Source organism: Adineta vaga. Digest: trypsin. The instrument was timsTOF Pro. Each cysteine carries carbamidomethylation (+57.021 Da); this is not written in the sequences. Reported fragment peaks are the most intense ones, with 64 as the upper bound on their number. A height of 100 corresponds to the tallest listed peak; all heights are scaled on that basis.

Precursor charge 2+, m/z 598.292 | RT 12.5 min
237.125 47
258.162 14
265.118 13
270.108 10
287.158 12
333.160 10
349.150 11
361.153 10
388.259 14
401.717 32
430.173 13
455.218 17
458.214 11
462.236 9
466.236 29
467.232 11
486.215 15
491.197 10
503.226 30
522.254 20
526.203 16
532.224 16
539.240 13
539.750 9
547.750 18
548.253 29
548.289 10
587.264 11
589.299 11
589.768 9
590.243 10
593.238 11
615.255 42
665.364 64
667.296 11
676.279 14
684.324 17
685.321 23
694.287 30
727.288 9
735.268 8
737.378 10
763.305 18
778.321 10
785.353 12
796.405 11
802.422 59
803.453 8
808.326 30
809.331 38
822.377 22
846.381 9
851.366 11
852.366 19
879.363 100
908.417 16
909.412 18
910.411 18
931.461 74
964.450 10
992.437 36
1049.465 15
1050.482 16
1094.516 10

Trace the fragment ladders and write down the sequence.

Precursor m/z = 598.292, charge = 2+, neutral mass = 1194.569 Da.

y series (read from the C-terminus; start 19.018, water plus a proton):
y? 388.259: +369.241 = a stretch of undetermined residues
y? 665.364: +277.105 = a mass that would fit N + Y
y? 802.422: +137.058 = H
y? 931.461: +129.039 = E
y? 1094.516: +163.055 = Y
Remainder from the last y ion to MH+: 101.06 = T

Series: b; read from: N-terminus; start: a proton (1.007):
b2 265.118: +264.111 = a mass that would fit T + Y
b? 694.287: +429.169 = a stretch of undetermined residues
b? 808.326: +114.039 = N
b? 879.363: +71.037 = A
b? 992.437: +113.074 = L/I
b? 1049.465: +57.028 = G
Last b ion to whole peptide (MH+, less water): 128.10 = K

The complement of y 665.364 lies 163.07 from b 694.287: Y

The peptide in the match is TYEHYNAIGK, at 1194.567 Da by calculation. The masses do not tell L from I, so that choice is not read from the ladders.

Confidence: 99%
Fragment matches:
237.125,a2
265.118,b2
349.150,int YNA
388.259,y4
401.717,y7++
430.173,int YEH
462.236,int YNAI
466.236,y8++
589.768,parent-NH3++
593.238,int YEHY
665.364,y6
676.279,b5-H2O
694.287,b5
802.422,y7
808.326,b6
851.366,a7
879.363,b7
931.461,y8
964.450,a8
992.437,b8
1049.465,b9
1094.516,y9